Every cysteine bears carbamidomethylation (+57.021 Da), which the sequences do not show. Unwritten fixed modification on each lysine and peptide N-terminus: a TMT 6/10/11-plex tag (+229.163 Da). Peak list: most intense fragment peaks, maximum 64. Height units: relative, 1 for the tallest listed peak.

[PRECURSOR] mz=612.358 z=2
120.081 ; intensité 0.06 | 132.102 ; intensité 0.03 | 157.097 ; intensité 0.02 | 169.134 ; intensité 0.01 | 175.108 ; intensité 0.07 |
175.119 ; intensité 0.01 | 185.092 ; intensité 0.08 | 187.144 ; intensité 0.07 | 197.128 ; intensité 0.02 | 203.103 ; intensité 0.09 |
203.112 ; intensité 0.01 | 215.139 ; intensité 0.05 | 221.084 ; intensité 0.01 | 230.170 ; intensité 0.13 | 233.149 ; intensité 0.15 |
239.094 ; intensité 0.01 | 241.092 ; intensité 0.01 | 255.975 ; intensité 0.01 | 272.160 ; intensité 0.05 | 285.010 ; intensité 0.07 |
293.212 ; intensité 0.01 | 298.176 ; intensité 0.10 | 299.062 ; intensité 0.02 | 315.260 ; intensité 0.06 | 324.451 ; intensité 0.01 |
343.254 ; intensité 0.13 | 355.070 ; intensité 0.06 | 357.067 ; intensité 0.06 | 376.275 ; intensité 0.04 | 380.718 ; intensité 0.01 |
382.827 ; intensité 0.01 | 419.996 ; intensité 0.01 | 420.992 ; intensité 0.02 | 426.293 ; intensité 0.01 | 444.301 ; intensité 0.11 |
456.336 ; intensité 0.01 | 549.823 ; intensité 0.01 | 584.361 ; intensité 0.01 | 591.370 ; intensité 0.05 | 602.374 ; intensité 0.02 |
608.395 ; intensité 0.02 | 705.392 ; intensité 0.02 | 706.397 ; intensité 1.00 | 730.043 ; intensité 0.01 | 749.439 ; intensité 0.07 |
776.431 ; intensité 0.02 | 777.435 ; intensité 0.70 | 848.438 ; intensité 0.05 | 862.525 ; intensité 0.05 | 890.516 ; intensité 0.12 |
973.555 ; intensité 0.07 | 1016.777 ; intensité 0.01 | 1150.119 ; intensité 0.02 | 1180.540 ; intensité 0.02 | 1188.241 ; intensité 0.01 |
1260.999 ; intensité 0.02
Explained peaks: 132.102 (y1 +I), 233.149 (y2 +T), 343.254 (b1 +L), 444.301 (b2 +T), 591.370 (b3 +F), 706.397 (b4 +D), 777.435 (b5 +A), 890.516 (b6 +I), 215.139 (y2-H2O), 426.293 (b2-H2O), 973.555 (b7-H2O), 315.260 (a1), 749.439 (a5), 862.525 (a6), 175.108 (TT-CO internal), 185.092 (TT-H2O internal), 203.103 (TT internal), 120.081 (imm(F)), 230.170 (cleaved tag)
Potential peptides:
- LTFDAITTI | 50%
- LTFDAITTL | 50%

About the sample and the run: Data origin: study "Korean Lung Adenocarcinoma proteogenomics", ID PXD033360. The sample is from Homo sapiens. Proteogenomic study of lung adenocarcinoma in never-smokers lacking EGFR and ALK alterations, integrating genome, transcriptome and TMT-based proteome and phosphoproteome of tumors and adjacent normal tissue. Tumors were classified into proliferation, immune, angiogenesis and metabolism subgroups with distinct outcomes. Each run is one high-pH fraction of a TMT 10-plex set mixing several patients' samples. Sample conditions: material: lung tissue; clinical group: never-smoker lung adenocarcinoma without EGFR or ALK alteration; extract: tryptic peptides, high-pH reversed-phase fraction, global proteome; fraction: 11. Digestion enzyme: trypsin. Data were collected with HCD fragmentation on Q Exactive.